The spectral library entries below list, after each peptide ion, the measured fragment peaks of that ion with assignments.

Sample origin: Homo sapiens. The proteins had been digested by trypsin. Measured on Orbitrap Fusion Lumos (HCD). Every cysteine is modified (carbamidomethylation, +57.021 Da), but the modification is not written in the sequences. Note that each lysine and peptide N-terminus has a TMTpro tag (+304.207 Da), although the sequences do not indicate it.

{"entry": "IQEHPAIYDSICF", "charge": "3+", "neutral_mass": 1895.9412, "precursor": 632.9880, "mz": [110.071, 116.017, 120.081, 136.076, 141.102, 166.086, 169.097, 178.405, 178.411, 233.180, 236.074, 254.186, 263.085, 264.069, 280.111, 282.181, 305.214, 308.106, 309.090, 326.117, 390.304, 392.736, 406.733, 418.299, 451.320, 455.260, 476.780, 481.773, 490.277, 490.778, 490.805, 531.383, 533.323, 546.356, 547.320, 560.272, 566.346, 614.854, 628.852, 644.466, 647.303, 647.440, 675.400, 686.365, 698.880, 711.868, 713.489, 715.883, 720.876, 729.881, 731.498, 763.420, 768.422, 772.425, 784.463, 812.458, 871.989, 882.466, 929.643, 980.545, 1104.715, 1109.724, 1110.727, 1822.131], "h": [16, 6, 31, 7, 4, 34, 9, 84, 92, 5, 6, 4, 12, 12, 12, 9, 5, 23, 19, 53, 5, 11, 48, 14, 12, 20, 16, 4, 5, 100, 4, 5, 34, 5, 88, 12, 7, 6, 23, 5, 6, 5, 23, 61, 3, 5, 5, 13, 71, 27, 8, 4, 4, 4, 11, 58, 4, 4, 4, 4, 5, 4, 4, 8], "ann": ["imm(H)", "", "imm(F)", "imm(Y)", "int. PA-CO", "y1", "int. PA", "", "", "", "", "", "", "", "", "int. PAI", "whole tag", "y2-H2O", "", "y2", "a1", "", "b4^2+", "b1", "", "b5^2+", "", "b6-H2O^2+", "", "b6^2+", "", "", "", "b2", "b7^2+", "int. PAIYD", "", "", "b8^2+", "", "int. PAIYDS", "", "b3", "b9^2+", "", "", "", "", "b10-H2O^2+", "b10^2+", "", "", "", "", "a4", "b4", "", "", "", "b6", "", "", "", ""]}
Estimated confidence: confident